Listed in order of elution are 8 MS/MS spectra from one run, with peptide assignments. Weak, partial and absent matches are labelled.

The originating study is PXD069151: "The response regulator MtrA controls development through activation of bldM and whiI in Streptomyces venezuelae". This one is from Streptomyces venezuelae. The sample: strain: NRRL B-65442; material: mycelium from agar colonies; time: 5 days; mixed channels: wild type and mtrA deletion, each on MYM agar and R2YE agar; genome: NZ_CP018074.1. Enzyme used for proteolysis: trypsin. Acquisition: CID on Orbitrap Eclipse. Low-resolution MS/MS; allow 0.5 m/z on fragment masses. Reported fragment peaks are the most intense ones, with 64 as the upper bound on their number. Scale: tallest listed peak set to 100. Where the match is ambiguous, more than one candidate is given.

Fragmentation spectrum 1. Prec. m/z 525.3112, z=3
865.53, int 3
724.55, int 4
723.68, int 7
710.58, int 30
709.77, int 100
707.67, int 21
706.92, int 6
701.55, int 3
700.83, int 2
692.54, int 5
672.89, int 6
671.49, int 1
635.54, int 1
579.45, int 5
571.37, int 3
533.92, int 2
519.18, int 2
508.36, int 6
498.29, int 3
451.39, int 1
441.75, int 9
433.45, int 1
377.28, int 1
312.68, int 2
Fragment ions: 508.36 y2 +GK(+304.21) | 579.45 y3 +A | 692.54 y4 +I | 441.75 b4^2 | 498.29 b5^2 +I | 865.53 b4-NH3
Assignment: (+304.21)-YREEIAGK(+304.21) (probable)

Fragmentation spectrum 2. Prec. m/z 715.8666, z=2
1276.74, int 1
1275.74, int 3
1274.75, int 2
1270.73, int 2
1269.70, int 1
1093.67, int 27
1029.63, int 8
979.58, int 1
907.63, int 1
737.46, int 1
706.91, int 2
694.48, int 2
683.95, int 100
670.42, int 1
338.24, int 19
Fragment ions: 338.24 y2 +YR | 694.48 y6 | 979.58 y9 +VGE | 737.46 b4 | 907.63 b6 +AV | 1093.67 b8 +AD | 706.91 precursor-H2O^2
Assignment: (+304.21)-M(+15.99)VGEAVADYR (probable)

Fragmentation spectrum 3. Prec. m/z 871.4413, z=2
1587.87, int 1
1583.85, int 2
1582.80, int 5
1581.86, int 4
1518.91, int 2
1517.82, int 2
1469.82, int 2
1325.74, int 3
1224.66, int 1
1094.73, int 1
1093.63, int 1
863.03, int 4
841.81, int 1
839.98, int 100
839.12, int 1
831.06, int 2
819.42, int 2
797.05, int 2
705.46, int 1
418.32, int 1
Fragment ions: 418.32 b1 +(+304.21)-L | 705.46 b4 +TGE | 1093.63 b7 +QME | 1094.73 b7 13C
Assignment: (+304.21)-LTGEQMEVM(+15.99)EVR (likely) / (+304.21)-LTGEQM(+15.99)EVMEVR (unlikely)
The peaks do not settle the modification site.

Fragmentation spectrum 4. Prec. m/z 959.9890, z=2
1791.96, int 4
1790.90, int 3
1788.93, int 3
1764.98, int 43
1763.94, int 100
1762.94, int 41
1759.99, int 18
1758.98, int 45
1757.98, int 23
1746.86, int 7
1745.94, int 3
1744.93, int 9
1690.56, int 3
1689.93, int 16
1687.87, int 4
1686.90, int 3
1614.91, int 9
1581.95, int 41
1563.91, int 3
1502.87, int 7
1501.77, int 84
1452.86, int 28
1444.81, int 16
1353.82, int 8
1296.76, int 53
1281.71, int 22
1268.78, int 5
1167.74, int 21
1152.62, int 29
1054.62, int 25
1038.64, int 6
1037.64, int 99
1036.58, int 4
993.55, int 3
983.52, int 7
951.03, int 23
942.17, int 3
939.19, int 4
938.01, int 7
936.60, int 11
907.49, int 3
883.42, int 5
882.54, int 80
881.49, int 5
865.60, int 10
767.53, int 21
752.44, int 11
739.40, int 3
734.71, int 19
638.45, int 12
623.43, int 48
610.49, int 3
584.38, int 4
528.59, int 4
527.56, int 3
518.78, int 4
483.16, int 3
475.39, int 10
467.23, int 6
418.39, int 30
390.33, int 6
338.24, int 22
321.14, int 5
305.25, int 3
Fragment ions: 338.24 y2 +YR | 467.23 y3 +E | 623.43 y5 +GV | 752.44 y6 +E | 865.60 y7 +L | 936.60 y8 +A | 1037.64 y9 +T | 1152.62 y10 +D | 1281.71 y11 +E | 1444.81 y12 +Y | 1501.77 y13 +G | 418.39 b1 +(+304.21)-L | 475.39 b2 +G | 638.45 b3 +Y | 767.53 b4 +E | 882.54 b5 +D | 983.52 b6 +T | 1054.62 b7 +A | 1167.74 b8 +L | 1296.76 b9 +E | 1353.82 b10 +G | 1452.86 b11 +V | 1581.95 b12 +E | 1744.93 b13 +Y | 1036.58 b7-H2O | 1563.91 b12-H2O | 390.33 a1 | 610.49 a3 | 739.40 a4 | 1268.78 a9 | 951.03 precursor-H2O^2 | 883.42 b5 13C | 1038.64 y9 13C | 1502.87 y13 13C | 1745.94 b13 13C
Assignment: (+304.21)-LGYEDTALEGVEYR (confident)

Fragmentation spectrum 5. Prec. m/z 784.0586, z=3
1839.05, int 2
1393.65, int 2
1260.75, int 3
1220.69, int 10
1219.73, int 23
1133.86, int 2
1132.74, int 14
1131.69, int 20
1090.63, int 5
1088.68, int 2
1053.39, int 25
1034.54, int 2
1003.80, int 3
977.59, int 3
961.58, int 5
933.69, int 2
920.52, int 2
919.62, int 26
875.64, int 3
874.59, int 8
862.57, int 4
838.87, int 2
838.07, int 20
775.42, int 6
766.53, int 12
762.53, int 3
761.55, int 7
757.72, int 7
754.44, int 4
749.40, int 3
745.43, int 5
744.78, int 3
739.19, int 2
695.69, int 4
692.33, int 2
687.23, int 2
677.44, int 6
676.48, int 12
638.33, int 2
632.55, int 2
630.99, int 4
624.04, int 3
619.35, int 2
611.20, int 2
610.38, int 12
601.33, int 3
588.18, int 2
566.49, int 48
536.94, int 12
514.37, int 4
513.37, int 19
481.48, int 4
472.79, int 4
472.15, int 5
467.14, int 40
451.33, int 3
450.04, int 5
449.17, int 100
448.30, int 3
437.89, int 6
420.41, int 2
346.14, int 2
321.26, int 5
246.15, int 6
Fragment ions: 246.15 y2 +AR | 513.37 y5 +PAV | 676.48 y6 +Y | 862.57 y7 +W | 977.59 y8 +D | 1260.75 y11 +DPA | 630.99 y11^2 | 695.69 y12^2 +E | 739.19 y13^2 +S | 761.55 b5 | 874.59 b6 +L | 961.58 b7 +S | 1090.63 b8 +E | 838.07 b13^2 | 919.62 b14^2 +Y | 1003.80 b16^2 +PA | 1053.39 b17^2 +V | 514.37 y5 13C | 677.44 y6 13C | 762.53 b5 13C | 875.64 b6 13C
Assignment: (+304.21)-QAGAELSEDPADWYPAVAR (probable)

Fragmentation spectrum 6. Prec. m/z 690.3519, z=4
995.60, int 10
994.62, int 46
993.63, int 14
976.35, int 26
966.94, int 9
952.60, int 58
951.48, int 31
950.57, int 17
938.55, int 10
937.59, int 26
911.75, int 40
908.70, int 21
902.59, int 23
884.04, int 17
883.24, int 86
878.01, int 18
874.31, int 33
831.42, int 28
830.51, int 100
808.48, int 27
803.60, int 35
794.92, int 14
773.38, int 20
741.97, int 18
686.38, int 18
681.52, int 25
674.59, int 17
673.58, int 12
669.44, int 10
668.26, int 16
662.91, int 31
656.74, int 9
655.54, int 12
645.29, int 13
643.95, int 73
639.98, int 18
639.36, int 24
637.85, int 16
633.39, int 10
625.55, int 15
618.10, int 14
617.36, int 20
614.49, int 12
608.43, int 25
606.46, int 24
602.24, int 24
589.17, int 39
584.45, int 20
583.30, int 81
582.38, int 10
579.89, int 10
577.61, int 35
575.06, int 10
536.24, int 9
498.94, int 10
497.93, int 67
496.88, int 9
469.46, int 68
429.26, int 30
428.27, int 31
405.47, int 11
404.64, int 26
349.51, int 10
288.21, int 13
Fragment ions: 288.21 y2 +LR | 589.17 y5 +ADD | 686.38 y6 +P | 773.38 y7 +S | 830.51 y8 +G | 577.61 y11^2 +PLL | 883.24 y17^2 | 911.75 y18^2 +G | 976.35 y19^2 +E | 583.30 b2 +(+304.21)-YD | 808.48 b4 +PQ | 937.59 b5 +E | 994.62 b6 +G | 803.60 b12^2 | 908.70 b14^2 +PL | 993.63 b16^2 +LG | 584.45 b2 13C | 831.42 y8 13C | 938.55 b5 13C | 995.60 b6 13C
Assignment: (+304.21)-YDPQEGPGEVQTPLLGSPADDLR (probable)

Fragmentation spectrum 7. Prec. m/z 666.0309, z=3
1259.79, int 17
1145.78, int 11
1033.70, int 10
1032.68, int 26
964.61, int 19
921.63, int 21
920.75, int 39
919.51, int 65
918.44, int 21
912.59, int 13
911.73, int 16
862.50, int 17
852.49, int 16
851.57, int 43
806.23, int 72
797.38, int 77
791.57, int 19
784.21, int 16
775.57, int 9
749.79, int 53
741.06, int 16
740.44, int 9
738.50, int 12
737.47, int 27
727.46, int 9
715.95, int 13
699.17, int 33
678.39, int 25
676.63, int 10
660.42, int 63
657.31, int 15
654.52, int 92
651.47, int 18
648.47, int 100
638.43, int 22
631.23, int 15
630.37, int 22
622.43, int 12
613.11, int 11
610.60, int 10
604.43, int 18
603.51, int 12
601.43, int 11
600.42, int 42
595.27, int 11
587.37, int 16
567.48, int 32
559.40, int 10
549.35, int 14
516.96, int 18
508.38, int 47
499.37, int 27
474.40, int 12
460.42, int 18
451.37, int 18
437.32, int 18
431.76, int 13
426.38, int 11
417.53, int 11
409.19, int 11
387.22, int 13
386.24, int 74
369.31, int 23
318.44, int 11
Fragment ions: 386.24 y3 +PNR | 499.37 y4 +I | 600.42 y5 +T | 737.47 y6 +H | 851.57 y7 +N | 426.38 y7^2 | 964.61 y8 +L | 603.51 y11^2 +AGL | 549.35 b2 +(+304.21)-ED | 678.39 b3 +E | 791.57 b4 +L | 862.50 b5 +A | 919.51 b6 +G | 1032.68 b7 +L | 516.96 b7^2 | 1145.78 b8 +L | 1259.79 b9 +N | 630.37 b9^2 | 699.17 b10^2 +H | 749.79 b11^2 +T | 806.23 b12^2 +I | 911.73 b14^2 +PN | 740.44 b11-H2O^2 | 369.31 y6^2 or y3-NH3 | 387.22 y3 13C | 601.43 y5 13C | 738.50 y6 13C | 852.49 y7 13C | 1033.70 b7 13C
Assignment: (+304.21)-EDELAGLLNHTIPNR (confident)

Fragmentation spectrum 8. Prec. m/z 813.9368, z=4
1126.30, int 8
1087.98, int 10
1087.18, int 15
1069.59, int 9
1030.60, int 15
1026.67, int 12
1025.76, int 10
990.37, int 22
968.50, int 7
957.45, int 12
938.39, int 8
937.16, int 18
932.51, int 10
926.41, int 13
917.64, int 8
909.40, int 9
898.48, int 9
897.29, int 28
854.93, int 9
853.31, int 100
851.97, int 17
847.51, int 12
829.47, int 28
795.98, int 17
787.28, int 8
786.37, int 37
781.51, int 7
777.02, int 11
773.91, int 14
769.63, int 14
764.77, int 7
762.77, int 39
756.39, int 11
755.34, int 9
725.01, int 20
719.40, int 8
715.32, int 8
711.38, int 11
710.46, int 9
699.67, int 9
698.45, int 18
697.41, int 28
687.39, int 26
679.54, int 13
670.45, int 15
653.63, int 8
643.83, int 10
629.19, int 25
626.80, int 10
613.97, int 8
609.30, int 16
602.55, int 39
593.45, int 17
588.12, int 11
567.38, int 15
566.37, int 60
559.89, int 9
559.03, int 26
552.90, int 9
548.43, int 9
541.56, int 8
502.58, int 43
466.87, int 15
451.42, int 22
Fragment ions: 451.42 y1 +K(+304.21) | 566.37 y2 +D | 697.41 y3 +M | 968.50 y6 +AEA | 541.56 y7^2 +I | 990.37 y15^2 | 1025.76 y16^2 +A | 932.51 b7 | 502.58 b8^2 +A | 937.16 b16^2 | 602.55 b10^2 or b3-H2O | 567.38 y2 13C
Assignment: (+304.21)-SDIAAVAALSAQDQQVGELIAEAMDK(+304.21) (probable)